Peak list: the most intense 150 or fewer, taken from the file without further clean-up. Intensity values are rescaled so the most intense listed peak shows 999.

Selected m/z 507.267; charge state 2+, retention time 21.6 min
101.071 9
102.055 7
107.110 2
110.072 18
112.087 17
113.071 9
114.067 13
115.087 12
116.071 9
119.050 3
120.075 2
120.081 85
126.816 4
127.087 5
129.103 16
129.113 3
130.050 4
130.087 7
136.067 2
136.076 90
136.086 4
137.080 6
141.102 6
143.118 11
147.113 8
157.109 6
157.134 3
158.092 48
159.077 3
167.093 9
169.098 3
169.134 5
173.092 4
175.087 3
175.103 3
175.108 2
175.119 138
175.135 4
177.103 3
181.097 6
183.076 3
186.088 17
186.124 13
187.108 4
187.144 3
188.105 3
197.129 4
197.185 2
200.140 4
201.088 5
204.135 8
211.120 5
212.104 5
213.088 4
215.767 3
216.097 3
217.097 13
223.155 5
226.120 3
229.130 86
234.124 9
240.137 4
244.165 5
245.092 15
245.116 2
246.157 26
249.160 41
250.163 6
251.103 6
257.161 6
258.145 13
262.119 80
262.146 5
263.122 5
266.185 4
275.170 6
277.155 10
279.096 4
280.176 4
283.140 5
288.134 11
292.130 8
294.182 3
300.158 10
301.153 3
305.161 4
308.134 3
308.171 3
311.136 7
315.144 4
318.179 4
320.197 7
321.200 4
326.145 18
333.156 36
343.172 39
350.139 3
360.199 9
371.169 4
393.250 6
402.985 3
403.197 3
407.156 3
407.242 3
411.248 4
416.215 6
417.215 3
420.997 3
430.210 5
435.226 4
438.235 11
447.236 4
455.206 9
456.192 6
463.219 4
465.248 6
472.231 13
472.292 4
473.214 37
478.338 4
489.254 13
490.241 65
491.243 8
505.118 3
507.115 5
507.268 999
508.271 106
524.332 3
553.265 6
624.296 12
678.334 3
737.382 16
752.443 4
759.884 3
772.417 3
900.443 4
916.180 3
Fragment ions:
507.268  precursor^2
136.076  imm Y
249.160  a_2
129.103  y_1-H2O
737.382  y_6
258.145  y_2-NH3
624.296  y_5
438.235  y_3
277.155  b_2
101.071  imm Q
147.113  y_1
130.087  y_1-NH3
257.161  y_2-H2O
137.080  imm Y isotope
275.170  y_2
250.163  a_2 isotope
553.265  y_4
900.443  y_7
Top hit: LYLADYQK
Probability: 0.99
Alternative assignments: -
Modified residues: none
Chemical formula: C48H72N10O14
Monoisotopic mass: 1012.5229 Da
Intensity explained: 48%
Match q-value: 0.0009
Precursor neutral mass: 1012.519 Da

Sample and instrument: The sample was sourced from Methylomonas sp. Experimental condition: strain: DH-1; material: cells; medium: nitrate mineral salts medium with 20% methane. enzyme=trypsin. Run on Q Exactive Plus, fragmented with HCD.